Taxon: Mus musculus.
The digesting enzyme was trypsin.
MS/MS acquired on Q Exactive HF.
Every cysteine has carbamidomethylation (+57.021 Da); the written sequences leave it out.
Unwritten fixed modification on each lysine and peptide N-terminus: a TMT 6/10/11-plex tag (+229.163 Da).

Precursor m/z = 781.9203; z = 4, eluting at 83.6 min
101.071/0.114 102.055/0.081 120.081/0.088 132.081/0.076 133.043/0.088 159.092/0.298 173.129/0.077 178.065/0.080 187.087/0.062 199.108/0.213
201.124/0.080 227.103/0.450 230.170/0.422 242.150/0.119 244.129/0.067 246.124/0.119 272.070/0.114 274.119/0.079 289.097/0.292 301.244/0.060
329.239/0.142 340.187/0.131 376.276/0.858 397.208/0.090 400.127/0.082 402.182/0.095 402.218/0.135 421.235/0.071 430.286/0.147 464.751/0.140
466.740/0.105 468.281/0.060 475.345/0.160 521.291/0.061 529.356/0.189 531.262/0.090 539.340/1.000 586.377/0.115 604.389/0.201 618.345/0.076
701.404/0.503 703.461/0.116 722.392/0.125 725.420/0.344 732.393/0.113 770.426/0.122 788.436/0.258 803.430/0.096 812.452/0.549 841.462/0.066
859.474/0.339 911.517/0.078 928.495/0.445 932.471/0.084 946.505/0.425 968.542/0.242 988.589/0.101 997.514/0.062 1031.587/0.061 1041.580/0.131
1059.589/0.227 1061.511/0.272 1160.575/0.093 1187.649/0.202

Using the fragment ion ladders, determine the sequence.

The precursor's neutral mass is 3123.652 Da, given m/z 781.9203 and charge 4+.

The y series is read from the C-terminus and starts from water plus a proton (19.018):
y1 376.276: +357.258 = K(+229.16)
y2 539.340: +163.064 = Y
y3 725.420: +186.080 = W
y4 812.452: +87.032 = S
y5 911.517: +99.065 = V
y6 968.542: +57.025 = G
Whole peptide (MH+) minus the last y ion: 2156.12 = an open gap

The b series is read from the N-terminus and starts from a proton (1.007):
b1 329.239: +328.232 = V with the terminal +229.16
b2 430.286: +101.047 = T
b3 529.356: +99.070 = V
b4 586.377: +57.021 = G
b5 701.404: +115.027 = D
b6 788.436: +87.032 = S
b7 859.474: +71.038 = A
b8 946.505: +87.031 = S
b9 1059.589: +113.084 = L/I
b10 1187.649: +128.060 = Q

Given the precursor mass, the b ion at 1187.649 and the y ion at 968.542 break bonds that are 969.48 apart: an open gap

Sequence with mass gaps: VTVGDSASLQ{969.48}GVSWYK. Leu and Ile weigh the same, so both are written L.

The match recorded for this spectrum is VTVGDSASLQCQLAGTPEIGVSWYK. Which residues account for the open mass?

- C[+57.0215]QLAGTPEI: calculated 969.459, observed 969.48
Calculated mass 3123.632 Da; observed 3123.652 Da.

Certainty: 0.99
What each peak is: 376.276 -> y(1); 539.340 -> y(2); 725.420 -> y(3); 812.452 -> y(4); 911.517 -> y(5); 968.542 -> y(6); 329.239 -> b(1); 430.286 -> b(2); 529.356 -> b(3); 586.377 -> b(4); 701.404 -> b(5); 788.436 -> b(6); 859.474 -> b(7); 946.505 -> b(8); 1059.589 -> b(9); 1187.649 -> b(10); 770.426 -> b(6)-H2O; 841.462 -> b(7)-H2O; 928.495 -> b(8)-H2O; 1041.580 -> b(9)-H2O; 301.244 -> a(1); 173.129 -> int TV-CO; 199.108 -> int TP; 201.124 -> int TV; 227.103 -> int PE; 242.150 -> int LQ; 244.129 -> int GVS; 246.124 -> int SW-CO; 274.119 -> int SW; 289.097 -> int QC; 340.187 -> int PEI; 397.208 -> int PEIG; 402.182 -> int LQC; 101.071 -> immonium Q; 102.055 -> immonium E; 133.043 -> immonium C(cam); 159.092 -> immonium W; 230.170 -> whole tag
Probable second peptide in the scan: M[+15.9949]QINAEEVVVGDLVEVK [z=3] - 475.345 -> y(2); 604.389 -> y(3); 618.345 -> b(3); 703.461 -> y(4); 732.393 -> b(4); 803.430 -> b(5); 932.471 -> b(6); 988.589 -> y(7); 1061.511 -> b(7)